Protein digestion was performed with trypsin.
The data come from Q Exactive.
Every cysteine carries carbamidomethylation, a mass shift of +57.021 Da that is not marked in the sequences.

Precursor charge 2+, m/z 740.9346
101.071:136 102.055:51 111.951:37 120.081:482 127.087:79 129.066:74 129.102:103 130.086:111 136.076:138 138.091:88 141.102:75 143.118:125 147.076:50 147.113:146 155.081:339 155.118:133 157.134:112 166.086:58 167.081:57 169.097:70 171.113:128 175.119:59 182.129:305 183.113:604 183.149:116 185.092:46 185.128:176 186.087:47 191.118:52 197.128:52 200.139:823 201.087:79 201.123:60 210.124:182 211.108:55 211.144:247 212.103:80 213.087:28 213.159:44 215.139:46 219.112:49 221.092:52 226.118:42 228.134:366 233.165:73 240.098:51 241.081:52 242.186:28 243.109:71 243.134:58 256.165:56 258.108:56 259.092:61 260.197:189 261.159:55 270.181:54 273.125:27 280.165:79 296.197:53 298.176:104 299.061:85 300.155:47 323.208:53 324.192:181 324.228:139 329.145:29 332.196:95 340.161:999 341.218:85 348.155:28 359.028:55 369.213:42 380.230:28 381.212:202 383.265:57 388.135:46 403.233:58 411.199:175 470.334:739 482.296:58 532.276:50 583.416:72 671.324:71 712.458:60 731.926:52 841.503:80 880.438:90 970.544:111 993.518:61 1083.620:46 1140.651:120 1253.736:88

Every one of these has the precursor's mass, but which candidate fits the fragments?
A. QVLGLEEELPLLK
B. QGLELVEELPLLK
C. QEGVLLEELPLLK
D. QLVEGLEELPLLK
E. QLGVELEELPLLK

It's A: QVLGLEEELPLLK.

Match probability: 99%
Peak assignments: 147.113 y1+, 260.197 y2+, 470.334 y4+, 583.416 y5+, 712.458 y6+, 841.503 y7+, 970.544 y8+, 1083.620 y9+, 1140.651 y10+, 1253.736 y11+, 228.134 b2+, 341.218 b3+, 129.102 y1-H2O+, 130.086 y1-NH3+, 242.186 y2-H2O+, 210.124 b2-H2O+, 211.108 b2-NH3+, 323.208 b3-H2O+, 324.192 b3-NH3+, 380.230 b4-H2O+, 381.212 b4-NH3+, 880.438 b8-H2O+, 993.518 b9-H2O+, 101.071 a1+, 200.139 a2+, 731.926 precursor-H2O++, 270.181 VLG internal, 300.155 GLE internal, 324.228 LPL internal, 383.265 VLGL internal, 388.135 EEE internal, 102.055 imm(E)